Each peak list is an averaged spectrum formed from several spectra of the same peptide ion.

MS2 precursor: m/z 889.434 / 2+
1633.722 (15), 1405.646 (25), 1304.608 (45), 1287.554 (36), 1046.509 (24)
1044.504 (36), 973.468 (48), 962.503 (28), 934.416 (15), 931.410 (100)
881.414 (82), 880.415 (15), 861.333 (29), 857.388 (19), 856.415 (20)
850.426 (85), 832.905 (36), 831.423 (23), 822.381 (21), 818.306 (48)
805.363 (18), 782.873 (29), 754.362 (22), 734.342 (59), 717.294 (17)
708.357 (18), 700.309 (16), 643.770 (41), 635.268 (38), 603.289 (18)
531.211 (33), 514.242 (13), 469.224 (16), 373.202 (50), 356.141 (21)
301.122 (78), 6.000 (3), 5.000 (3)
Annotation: y3 +PEK = 373.202, y5 +ET = 603.289, y9 = 973.468, y10 +A = 1044.504, y16++ = 832.905, b6 = 635.268, b7 +V = 734.342, b8 +A = 805.363, b11 +AAV = 1046.509, b13 +EE = 1304.608, b14 +T = 1405.646, y10-NH3++ = 514.242, prec-H2O++ = 880.415
Candidate: [Acetyl]-ATGPEHVAAAVEETPEK
ID confidence: secure
Mods: acetylation on the N-terminus | Molecular formula: C76H120N20O29 | Calculated mass: 1776.8530 Da | Intensity explained: 34%

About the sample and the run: The biological source of the sample is Zea mays. Peptides were fragmented with CID.